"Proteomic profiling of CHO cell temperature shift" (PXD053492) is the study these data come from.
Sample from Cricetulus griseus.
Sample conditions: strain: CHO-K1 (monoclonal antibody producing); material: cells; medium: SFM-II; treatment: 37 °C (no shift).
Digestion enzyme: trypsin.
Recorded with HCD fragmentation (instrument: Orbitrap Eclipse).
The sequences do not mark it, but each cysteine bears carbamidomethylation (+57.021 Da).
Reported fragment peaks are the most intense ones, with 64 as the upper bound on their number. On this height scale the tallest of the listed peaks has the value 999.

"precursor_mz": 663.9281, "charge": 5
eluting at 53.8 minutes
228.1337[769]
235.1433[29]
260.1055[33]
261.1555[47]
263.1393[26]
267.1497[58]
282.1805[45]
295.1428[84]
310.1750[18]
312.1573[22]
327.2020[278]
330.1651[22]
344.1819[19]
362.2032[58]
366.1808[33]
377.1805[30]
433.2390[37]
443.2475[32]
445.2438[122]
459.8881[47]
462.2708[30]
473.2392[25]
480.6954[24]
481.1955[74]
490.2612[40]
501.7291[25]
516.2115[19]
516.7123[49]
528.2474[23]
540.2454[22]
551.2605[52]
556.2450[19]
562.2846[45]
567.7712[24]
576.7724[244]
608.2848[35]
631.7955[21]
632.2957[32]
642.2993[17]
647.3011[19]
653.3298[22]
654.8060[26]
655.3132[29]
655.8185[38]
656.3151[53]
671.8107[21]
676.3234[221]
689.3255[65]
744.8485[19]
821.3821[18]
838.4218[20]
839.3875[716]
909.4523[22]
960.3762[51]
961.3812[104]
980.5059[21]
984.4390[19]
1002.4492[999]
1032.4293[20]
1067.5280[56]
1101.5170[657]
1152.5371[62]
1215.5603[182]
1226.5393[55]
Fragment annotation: 528.25 [y9++], 1152.54 [y10+], 576.77 [y10++], 689.33 [y12++], 459.89 [y12+++], 839.39 [y15++], 330.17 [b3+], 443.25 [b4+], 567.77 [y10-H2O++], 631.80 [y11-H2O++], 632.30 [y11-NH3++], 744.85 [y13-NH3++], 312.16 [b3-H2O+], 344.18 [TEL internal]
Matches:
1) VTELIESLNQKPQSAGDQPQPTDTSHTTHR 0.60
Measured neutral mass: 3314.604 Da
Likely co-fragmented peptide: INVYYNEATGGK (2+), giving 228.13 [b2+], 261.16 [y3+], 327.20 [b3+], 362.20 [y4+], 433.24 [y5+], 562.28 [y6+], 653.33 [b5+], 676.32 [y7+], 1002.45 [y9+], 1101.52 [y10+], 1215.56 [y11+]